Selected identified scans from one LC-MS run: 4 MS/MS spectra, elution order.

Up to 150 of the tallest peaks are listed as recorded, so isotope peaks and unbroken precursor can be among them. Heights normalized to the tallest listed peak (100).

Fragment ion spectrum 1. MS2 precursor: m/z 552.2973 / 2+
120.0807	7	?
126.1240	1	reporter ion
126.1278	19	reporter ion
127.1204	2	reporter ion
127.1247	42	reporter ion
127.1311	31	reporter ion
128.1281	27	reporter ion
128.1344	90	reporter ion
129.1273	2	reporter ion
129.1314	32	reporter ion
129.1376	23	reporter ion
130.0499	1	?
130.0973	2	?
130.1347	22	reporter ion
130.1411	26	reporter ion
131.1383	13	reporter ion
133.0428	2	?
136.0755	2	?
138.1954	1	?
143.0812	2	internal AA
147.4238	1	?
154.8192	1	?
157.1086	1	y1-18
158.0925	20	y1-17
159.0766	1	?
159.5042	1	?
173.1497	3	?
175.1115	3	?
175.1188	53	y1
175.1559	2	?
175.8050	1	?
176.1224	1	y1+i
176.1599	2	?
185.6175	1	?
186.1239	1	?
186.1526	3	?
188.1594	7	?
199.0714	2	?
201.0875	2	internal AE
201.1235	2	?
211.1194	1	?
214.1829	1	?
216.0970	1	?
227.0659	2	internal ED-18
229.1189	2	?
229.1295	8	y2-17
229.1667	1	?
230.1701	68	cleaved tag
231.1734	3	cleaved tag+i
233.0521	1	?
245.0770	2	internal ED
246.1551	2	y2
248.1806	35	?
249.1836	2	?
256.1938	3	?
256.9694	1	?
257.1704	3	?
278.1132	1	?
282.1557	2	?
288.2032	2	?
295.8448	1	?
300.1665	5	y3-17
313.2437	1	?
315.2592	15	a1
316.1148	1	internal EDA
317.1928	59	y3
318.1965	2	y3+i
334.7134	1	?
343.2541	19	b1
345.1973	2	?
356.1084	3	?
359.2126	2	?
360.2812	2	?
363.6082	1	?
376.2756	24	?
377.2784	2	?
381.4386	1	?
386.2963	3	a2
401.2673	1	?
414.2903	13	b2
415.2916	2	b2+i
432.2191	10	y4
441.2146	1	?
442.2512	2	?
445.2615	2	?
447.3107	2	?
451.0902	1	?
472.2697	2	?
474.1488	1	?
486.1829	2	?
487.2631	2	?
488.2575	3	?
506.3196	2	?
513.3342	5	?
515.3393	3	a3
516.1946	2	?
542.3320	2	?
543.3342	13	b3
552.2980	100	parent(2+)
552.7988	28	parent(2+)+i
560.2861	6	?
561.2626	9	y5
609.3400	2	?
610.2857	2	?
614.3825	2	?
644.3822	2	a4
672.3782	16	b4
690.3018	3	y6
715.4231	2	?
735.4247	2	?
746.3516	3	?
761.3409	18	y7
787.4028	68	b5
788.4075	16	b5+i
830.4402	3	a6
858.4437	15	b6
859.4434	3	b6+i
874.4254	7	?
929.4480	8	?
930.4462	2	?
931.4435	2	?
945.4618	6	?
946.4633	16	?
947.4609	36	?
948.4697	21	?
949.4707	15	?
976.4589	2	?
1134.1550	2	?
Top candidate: (tmt)-LAEEDAAR (prob. 0.99)
Error: -1.9 ppm
Protein: Plectin (PLEC, Q15149)
Peptide ends: one end was not made by the enzyme
Order taken from the database: none

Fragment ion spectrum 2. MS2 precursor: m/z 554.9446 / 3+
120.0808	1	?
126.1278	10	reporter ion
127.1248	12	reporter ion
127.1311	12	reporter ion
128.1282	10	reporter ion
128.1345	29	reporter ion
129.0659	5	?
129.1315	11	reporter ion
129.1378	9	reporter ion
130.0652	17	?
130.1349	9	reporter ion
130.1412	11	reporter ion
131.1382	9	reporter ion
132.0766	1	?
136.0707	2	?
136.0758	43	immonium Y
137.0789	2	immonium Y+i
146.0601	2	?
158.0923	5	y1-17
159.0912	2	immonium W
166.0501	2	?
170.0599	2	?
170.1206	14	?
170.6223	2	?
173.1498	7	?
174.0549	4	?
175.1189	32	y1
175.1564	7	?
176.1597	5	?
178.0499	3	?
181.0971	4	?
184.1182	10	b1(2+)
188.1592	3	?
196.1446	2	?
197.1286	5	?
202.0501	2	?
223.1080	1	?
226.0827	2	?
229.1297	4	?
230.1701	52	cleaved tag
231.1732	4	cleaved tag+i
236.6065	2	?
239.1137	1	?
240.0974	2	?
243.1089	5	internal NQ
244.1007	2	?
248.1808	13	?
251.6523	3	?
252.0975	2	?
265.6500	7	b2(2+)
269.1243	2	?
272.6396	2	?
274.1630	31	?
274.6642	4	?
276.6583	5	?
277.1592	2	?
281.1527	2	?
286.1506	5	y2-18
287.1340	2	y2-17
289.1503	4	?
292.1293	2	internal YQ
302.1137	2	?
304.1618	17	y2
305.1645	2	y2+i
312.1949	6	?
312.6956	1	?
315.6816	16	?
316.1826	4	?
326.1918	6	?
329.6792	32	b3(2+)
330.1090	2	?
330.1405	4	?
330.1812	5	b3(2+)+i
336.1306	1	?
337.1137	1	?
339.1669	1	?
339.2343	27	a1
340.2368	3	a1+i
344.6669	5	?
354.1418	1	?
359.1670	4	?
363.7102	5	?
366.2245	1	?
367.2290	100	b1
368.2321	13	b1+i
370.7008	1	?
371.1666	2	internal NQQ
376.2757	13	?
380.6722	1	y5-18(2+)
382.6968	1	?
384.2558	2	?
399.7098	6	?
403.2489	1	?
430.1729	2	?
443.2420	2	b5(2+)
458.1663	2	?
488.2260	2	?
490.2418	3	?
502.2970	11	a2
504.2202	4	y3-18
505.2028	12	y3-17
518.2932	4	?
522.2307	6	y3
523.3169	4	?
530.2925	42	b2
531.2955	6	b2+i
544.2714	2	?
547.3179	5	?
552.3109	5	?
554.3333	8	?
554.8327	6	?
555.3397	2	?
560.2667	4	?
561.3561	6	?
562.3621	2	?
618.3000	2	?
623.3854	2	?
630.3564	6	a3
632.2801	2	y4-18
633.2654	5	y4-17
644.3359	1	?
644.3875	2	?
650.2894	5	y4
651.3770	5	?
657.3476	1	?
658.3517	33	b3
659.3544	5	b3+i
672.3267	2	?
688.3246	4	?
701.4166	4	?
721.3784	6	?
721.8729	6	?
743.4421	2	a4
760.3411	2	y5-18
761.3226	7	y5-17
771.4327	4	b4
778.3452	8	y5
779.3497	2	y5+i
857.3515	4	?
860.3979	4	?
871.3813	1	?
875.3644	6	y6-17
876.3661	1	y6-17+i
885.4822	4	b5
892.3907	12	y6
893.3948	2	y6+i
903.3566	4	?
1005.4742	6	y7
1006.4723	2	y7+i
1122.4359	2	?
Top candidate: (tmt)-HYQINQQW(diox)ER (prob. 0.90)
Error: +0.4 ppm
Protein: Fibronectin (FN1, P02751)
Order taken from the database: none

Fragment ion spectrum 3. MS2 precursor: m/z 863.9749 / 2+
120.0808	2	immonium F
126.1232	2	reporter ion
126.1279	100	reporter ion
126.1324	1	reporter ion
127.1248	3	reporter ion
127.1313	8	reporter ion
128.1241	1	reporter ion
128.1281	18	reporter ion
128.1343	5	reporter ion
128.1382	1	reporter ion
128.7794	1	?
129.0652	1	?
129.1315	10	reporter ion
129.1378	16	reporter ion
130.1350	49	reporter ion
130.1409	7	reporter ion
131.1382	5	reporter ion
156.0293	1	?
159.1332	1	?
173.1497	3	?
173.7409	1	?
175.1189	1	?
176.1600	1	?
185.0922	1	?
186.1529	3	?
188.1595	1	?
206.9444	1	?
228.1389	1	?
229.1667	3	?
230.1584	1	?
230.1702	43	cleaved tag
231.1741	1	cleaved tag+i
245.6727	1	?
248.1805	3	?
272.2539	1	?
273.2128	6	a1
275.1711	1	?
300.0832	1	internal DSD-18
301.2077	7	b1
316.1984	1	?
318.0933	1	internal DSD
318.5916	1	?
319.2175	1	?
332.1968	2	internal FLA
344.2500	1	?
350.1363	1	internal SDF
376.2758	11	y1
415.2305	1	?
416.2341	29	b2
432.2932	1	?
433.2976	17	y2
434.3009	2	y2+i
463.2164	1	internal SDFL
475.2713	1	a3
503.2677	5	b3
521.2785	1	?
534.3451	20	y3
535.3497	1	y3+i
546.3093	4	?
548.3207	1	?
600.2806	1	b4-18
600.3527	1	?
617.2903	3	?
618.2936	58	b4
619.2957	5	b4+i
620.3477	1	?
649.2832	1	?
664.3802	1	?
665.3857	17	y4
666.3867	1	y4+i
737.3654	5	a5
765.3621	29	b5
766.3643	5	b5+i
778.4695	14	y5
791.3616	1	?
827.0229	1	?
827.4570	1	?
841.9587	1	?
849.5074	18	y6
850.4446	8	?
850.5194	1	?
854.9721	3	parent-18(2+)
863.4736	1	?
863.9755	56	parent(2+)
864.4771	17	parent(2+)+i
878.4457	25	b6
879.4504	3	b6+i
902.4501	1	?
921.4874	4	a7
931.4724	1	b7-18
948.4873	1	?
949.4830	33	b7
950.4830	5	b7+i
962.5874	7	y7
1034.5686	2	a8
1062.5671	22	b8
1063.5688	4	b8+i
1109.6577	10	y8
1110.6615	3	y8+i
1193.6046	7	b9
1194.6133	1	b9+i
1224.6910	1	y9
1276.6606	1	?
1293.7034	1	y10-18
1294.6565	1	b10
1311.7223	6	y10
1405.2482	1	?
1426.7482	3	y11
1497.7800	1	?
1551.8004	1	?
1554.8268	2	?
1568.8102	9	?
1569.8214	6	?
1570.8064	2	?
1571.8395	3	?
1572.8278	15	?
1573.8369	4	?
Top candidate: (tmt)-ADSDFLALMTGK(tmt) (prob. 0.99)
Error: -1.4 ppm
Protein: Sterol carrier protein 2 (SCP2, P22307)
Peptide ends: one end was not made by the enzyme
Order taken from the database: none

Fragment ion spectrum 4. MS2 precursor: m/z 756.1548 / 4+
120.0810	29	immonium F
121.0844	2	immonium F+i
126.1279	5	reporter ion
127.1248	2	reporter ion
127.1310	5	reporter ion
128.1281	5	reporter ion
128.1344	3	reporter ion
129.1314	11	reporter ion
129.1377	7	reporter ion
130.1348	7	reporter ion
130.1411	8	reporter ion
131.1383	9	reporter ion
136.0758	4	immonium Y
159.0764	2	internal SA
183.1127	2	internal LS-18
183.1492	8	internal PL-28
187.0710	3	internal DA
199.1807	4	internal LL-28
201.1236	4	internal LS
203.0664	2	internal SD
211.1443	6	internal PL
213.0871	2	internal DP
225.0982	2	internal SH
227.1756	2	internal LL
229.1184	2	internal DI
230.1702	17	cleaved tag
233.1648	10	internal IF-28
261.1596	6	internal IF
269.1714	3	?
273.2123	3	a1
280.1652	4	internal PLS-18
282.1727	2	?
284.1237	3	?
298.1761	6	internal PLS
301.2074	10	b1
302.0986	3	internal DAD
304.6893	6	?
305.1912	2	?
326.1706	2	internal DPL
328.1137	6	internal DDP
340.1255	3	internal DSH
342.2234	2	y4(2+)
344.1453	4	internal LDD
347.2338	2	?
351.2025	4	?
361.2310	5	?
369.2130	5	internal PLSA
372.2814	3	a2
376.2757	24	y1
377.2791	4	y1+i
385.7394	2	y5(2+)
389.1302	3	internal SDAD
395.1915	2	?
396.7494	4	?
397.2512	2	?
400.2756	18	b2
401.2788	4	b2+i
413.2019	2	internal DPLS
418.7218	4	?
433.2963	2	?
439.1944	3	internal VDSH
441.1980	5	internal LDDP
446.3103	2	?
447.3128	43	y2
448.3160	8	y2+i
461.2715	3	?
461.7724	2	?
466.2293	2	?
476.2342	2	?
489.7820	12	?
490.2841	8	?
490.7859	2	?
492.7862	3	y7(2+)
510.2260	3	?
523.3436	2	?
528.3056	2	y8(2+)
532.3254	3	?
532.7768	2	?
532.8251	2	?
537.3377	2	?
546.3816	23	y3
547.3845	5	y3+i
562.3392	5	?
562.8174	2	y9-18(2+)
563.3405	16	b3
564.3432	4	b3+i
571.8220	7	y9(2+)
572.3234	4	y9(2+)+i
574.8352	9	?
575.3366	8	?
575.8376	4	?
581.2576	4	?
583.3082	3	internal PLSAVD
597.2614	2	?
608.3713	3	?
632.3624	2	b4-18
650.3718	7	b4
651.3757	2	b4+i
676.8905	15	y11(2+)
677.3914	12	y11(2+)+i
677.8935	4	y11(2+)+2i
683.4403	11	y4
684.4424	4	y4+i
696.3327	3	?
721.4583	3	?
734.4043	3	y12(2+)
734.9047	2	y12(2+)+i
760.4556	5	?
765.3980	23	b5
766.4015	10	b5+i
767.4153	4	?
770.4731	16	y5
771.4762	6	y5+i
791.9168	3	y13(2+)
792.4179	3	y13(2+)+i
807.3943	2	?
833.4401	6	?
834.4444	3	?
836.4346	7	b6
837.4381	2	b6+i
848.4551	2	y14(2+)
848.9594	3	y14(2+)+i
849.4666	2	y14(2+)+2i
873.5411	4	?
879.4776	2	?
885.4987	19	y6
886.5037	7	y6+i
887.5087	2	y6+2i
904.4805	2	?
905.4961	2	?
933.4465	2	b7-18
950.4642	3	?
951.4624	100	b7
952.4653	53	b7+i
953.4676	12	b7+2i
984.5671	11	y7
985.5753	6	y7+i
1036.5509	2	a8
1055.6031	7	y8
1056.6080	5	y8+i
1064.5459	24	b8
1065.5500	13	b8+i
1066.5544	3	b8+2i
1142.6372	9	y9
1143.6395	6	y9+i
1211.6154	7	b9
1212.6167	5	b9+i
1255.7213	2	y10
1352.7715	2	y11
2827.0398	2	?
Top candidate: (tmt)-AVYSDADIFLLDDPLSAVDSHVAK(tmt) isolated at M+2 (prob. 0.99)
Protein: ATP-binding cassette sub-family C member 3 (ABCC3, O15438)
Order taken from the database: none

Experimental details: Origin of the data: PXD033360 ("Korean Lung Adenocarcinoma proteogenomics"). Taxonomy: Homo sapiens. Sample conditions: material: lung tissue; clinical group: never-smoker lung adenocarcinoma without EGFR or ALK alteration; extract: tryptic peptides, high-pH reversed-phase fraction, global proteome; fraction: 10. Enzyme: trypsin. Measured on Q Exactive (HCD).